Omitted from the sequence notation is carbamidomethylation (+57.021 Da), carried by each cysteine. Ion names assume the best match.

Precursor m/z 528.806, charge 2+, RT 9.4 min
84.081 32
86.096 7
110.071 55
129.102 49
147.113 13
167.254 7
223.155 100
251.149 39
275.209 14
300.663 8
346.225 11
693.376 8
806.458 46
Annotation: y1 +K = 147.113; y2 +K = 275.209; y6 = 693.376; y7 +I = 806.458; b2 +HI = 251.149; y1-H2O = 129.102; b3-H2O = 346.225; a2 = 223.155; imm. K-NH3 = 84.081; imm. L/I = 86.096; imm. H = 110.071
Candidate: HIITTSEKK
Confidence in the match: 99%
Other possibilities: none in contention
Modified residues: none; Chemical formula: C46H81N13O15; Calculated monoisotopic mass: 1055.5975 Da; Intensity explained: 96%; Source protein: Cytochrome c oxidase subunit 2 (COX2, A0A1P8NLX1); Residues: 429-437; Neutral mass: 1055.597 Da; Order not fixed by the main ion series: H1-I2, T4-E7

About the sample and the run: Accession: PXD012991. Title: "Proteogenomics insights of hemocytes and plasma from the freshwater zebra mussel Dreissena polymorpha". Species sampled: Dreissena polymorpha. Protein cleavage by trypsin. The data come from Q Exactive.